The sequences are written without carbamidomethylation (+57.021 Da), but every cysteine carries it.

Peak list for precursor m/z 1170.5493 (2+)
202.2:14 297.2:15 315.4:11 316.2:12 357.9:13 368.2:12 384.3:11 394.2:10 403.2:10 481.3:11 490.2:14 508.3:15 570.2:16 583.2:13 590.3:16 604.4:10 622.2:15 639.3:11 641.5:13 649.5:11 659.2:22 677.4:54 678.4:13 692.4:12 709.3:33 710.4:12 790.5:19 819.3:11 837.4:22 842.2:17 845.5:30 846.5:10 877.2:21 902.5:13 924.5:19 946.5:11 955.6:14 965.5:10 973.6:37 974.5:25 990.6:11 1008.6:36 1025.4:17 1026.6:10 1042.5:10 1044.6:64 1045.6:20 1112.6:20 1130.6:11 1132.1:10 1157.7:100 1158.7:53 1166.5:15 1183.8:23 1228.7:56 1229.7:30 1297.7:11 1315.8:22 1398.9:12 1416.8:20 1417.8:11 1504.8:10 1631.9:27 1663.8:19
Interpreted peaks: y4+ 394.2 | y5+ 508.3 | y6+ 622.2 | y7+ 709.3 | y9+ 837.4 | y10+ 924.5 | y11+ 1025.4 | y12+ 1112.6 | y19+ 1663.8 | b3+ 315.4 | b6+ 590.3 | b7+ 677.4 | b9+ 845.5 | b10+ 902.5 | b11+ 973.6 | b12+ 1044.6 | b13+ 1157.7 | b14+ 1228.7 | b15+ 1315.8 | b16+ 1416.8 | b19+ 1631.9 | y2-H2O+ 202.2 | y5-H2O+ 490.2 | y7-NH3+ 692.4 | y9-H2O+ 819.3 | y13-NH3+ 1166.5 | b3-H2O+ 297.2 | b4-H2O+ 384.3 | b11-H2O+ 955.6 | b15-H2O+ 1297.7 | b23-H2O++ or y11-NH3+ 1008.6 | b7+ 13C 678.4 | y7+ 13C 710.4 | b9+ 13C 846.5 | b11+ 13C 974.5 | b12+ 13C 1045.6 | b13+ 13C 1158.7 | b14+ 13C 1229.7 | b16+ 13C 1417.8
Best match: KSVSTSSPAGAAIASTSGASNNSSSN
Posterior probability: 0.99
Share of listed intensity explained: 74%; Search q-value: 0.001; Protein: Serine/threonine-protein kinase tousled-like 2 (TLK2, Q86UE8); Protein positions: 747-772; Protein's organism: Homo sapiens; Stretches of unproven order: K1-V3, S4-S6, P8-A9, G18-A19, S23-N26

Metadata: Sample: Homo sapiens. Proteolysis was carried out with trypsin. Measured on Orbitrap Fusion Lumos. Low-resolution MS/MS; allow 0.5 m/z on fragment masses.